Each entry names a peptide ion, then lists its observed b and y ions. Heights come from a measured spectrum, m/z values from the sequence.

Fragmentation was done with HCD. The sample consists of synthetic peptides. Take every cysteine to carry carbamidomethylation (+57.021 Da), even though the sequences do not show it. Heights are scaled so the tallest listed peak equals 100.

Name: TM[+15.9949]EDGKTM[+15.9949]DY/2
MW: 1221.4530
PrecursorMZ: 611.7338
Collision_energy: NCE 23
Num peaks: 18
182.081 22 y1
249.090 62 b2
297.108 14 y2
378.133 15 b3
444.144 4 y3
463.683 8 b8++
493.160 8 b4
521.197 55 b9++
545.191 10 y4
561.210 21 y9++
678.276 7 b6
730.308 18 y6
779.324 5 b7
845.335 27 y7
926.359 15 b8
974.377 100 y8
1041.386 22 b9
1121.413 4 y9

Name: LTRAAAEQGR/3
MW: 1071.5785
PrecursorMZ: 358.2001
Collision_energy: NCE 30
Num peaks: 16
175.119 19 y1
232.140 30 y2
257.161 2 b5++
360.199 50 y3
371.240 7 b3
429.731 12 y8++
442.277 9 b4
449.741 3 b9++
480.254 100 y9++
489.242 30 y4
513.314 28 b5
560.279 15 y5
584.352 34 b6
631.316 5 y6
702.353 9 y7
713.394 10 b7

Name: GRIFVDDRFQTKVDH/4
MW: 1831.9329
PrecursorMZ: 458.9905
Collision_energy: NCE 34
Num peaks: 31
156.077 100 y1
214.130 35 b2
249.637 3 y4++
271.104 61 y2
300.161 4 y5++
327.214 43 b3
344.186 10 y8+++
370.172 45 y3
382.528 87 y9+++
420.870 2 y10+++
437.725 1 y7++
453.893 1 y11+++
474.282 88 b4
480.257 23 b8++
498.267 13 y4
515.775 4 y8++
521.619 2 b13+++
553.791 9 b9++
559.962 2 b14+++
573.289 9 y9++
573.351 4 b5
599.315 8 y5
617.820 17 b10++
630.802 23 y10++
668.344 6 b11++
680.336 5 y11++
688.378 59 b6
732.391 4 b12++
753.870 2 y12++
803.405 5 b7
874.442 2 y7

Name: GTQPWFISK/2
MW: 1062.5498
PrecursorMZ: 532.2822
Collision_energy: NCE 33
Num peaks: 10
147.113 11 y1
159.076 12 b2
234.145 29 y2
287.135 2 b3
347.229 18 y3
389.218 7 y6++
494.297 34 y4
680.377 17 y5
777.429 100 y6
905.488 2 y7

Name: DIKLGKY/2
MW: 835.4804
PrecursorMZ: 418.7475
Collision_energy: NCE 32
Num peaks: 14
182.081 46 y1
229.118 9 b2
304.692 24 y5++
310.176 23 y2
328.211 1 b6++
357.213 5 b3
361.234 23 y6++
367.198 44 y3
470.297 20 b4
480.282 56 y4
527.319 9 b5
608.377 100 y5
655.414 6 b6
721.461 2 y6

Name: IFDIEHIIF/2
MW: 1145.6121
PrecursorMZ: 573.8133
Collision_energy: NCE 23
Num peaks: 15
166.086 64 y1
261.160 56 b2
279.170 17 y2
376.187 14 b3
378.190 6 b6++
434.732 23 b7++
491.274 25 b8++
529.313 8 y4
658.356 7 y5
755.372 17 b6
771.440 9 y6
868.456 62 b7
886.467 100 y7
981.540 59 b8
1033.535 45 y8